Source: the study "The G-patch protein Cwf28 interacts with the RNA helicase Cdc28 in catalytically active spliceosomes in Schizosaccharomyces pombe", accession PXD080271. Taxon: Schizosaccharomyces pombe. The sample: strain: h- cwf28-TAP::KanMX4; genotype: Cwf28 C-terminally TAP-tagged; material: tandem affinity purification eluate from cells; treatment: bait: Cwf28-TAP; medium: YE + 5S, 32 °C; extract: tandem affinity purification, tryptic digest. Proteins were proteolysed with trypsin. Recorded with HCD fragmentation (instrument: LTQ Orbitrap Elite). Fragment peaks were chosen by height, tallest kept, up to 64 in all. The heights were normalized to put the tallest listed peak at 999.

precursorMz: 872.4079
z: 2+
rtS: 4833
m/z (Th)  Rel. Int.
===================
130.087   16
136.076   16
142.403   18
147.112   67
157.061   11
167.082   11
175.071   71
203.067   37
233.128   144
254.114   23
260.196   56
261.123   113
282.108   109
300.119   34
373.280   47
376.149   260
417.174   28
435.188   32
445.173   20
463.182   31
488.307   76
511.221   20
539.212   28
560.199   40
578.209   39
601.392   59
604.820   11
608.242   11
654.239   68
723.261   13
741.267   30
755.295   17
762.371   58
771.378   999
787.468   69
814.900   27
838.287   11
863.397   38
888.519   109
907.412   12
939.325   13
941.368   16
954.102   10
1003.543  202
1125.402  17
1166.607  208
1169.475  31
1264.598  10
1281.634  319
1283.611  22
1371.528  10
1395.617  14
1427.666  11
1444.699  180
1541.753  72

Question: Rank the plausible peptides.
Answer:
  DSPYDYDTWLDLLK | confident, 99%

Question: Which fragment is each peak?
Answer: 130.087 [y(1)-17], 136.076 [Y immonium], 147.112 [y(1)], 175.071 [a(2)], 203.067 [b(2)], 233.128 [internal PY-28], 260.196 [y(2)], 261.123 [internal PY], 282.108 [b(3)-18], 300.119 [b(3)], 373.280 [y(3)], 376.149 [internal PYD], 435.188 [a(4)], 445.173 [b(4)-18], 463.182 [b(4)], 488.307 [y(4)], 539.212 [internal PYDY], 560.199 [b(5)-18], 578.209 [b(5)], 601.392 [y(5)], 654.239 [internal PYDYD], 723.261 [b(6)-18], 741.267 [b(6)], 762.371 [y(12)-18^2], 771.378 [y(12)^2], 787.468 [y(6)], 814.900 [y(13)^2], 838.287 [b(7)-18], 863.397 [precursor-18^2], 888.519 [y(7)], 1003.543 [y(8)], 1166.607 [y(9)], 1264.598 [y(10)-17], 1281.634 [y(10)], 1371.528 [b(11)], 1427.666 [y(11)-17], 1444.699 [y(11)], 1541.753 [y(12)]

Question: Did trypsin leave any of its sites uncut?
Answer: It has none.

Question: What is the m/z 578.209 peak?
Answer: mz=578.209; ion=b(5); description=the first 5 residues (DSPYD), charge 1+

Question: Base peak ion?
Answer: The peak at m/z 771.378 is y(12)^2: the last 12 residues (PYDYDTWLDLLK), charge 2+.

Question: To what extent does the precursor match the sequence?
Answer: Calculated m/z 872.4092 implies an error of -1.5 ppm.